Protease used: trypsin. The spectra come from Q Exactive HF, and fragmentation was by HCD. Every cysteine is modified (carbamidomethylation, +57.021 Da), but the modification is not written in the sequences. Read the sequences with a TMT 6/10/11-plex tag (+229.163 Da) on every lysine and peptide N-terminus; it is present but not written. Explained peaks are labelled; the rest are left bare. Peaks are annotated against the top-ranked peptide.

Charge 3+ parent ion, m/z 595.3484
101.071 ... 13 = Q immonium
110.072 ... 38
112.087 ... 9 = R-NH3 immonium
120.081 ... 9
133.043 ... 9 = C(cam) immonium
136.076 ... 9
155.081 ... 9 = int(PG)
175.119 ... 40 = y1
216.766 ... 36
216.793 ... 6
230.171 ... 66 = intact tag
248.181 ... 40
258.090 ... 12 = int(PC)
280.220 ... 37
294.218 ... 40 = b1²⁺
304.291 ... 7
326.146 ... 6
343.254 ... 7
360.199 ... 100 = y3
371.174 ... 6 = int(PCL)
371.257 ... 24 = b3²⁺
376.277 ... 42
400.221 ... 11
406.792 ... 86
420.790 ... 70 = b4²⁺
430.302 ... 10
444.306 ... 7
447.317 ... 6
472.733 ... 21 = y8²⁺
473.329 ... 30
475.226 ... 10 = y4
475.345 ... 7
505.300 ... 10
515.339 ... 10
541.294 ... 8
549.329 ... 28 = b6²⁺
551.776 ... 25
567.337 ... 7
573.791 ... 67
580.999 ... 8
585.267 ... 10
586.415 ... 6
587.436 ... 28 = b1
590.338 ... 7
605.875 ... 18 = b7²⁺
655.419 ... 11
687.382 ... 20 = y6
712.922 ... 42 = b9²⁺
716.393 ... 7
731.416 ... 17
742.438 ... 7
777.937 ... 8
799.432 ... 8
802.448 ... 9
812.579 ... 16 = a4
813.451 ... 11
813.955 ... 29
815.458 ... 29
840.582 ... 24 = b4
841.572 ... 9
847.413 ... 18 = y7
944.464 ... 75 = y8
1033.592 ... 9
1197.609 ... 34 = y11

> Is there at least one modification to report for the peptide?
No, nothing to report.

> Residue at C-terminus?
R, arginine.

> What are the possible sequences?
* KPGVPCLVDGQR, probability 0.99

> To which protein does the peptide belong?
Melanoregulin (Mreg, D4A9U9), residues 193 to 204.

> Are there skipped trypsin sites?
No missed sites.

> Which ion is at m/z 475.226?
The signal at m/z 475.226 is annotated y4: the last 4 residues (DGQR), charge 1+.